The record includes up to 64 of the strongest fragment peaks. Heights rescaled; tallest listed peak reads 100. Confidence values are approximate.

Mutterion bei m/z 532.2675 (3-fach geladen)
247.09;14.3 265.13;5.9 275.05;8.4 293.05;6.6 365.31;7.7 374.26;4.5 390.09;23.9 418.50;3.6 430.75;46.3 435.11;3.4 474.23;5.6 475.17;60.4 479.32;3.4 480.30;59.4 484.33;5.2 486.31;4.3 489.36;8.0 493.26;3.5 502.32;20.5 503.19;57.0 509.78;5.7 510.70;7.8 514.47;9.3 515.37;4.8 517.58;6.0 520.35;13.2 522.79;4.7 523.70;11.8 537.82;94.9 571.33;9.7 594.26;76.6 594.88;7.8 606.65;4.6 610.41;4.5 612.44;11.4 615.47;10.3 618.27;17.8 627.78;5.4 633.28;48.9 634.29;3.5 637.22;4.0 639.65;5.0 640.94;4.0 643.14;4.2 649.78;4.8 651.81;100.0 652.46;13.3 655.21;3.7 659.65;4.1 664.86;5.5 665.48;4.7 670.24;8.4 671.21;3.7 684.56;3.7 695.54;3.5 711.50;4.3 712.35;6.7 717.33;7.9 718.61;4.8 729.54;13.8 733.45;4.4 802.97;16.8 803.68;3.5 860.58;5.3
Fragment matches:
* 374.26 = y3 +RAK
* 502.32 = y4 +Q
* 615.47 = y5 +L
* 729.54 = y6 +N
* 365.31 = y6++
* 860.58 = y7 +M
* 430.75 = y7++
* 480.30 = y8++ +V
* 537.82 = y9++ +D
* 594.26 = y10++ +I
* 651.81 = y11++ +D
* 733.45 = y12++ +Y
* 489.36 = y12+++
* 293.05 = b2 +EY
* 275.05 = b2-H2O
* 390.09 = b3-H2O
* 503.19 = b4-H2O
* 618.27 = b5-H2O
* 265.13 = a2
Candidate sequences:
#1 EYDIDVMNLQRAK	confident
Modified residues: none | Chemical formula: C68H111N19O23S | Calculated monoisotopic mass: 1593.7821 Da | Precursor error: -0.9 ppm | Share of listed intensity explained: 60% | Bond coverage: 10 of 12 | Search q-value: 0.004 | From protein: NADH dehydrogenase (ahpF, P42974) | Residues: 275-287 | Taxon: Bacillus subtilis

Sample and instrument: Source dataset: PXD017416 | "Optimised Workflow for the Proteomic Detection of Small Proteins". The biological material was derived from Bacillus subtilis subsp. subtilis str. 168. Conditions of this sample: strain: 168 trp+; material: cells; extract: Lys-C digest; method: LTQ Orbitrap Elite, CID. Ion dissociation was performed by CID. The fragment scans are low resolution (about ±0.5 m/z).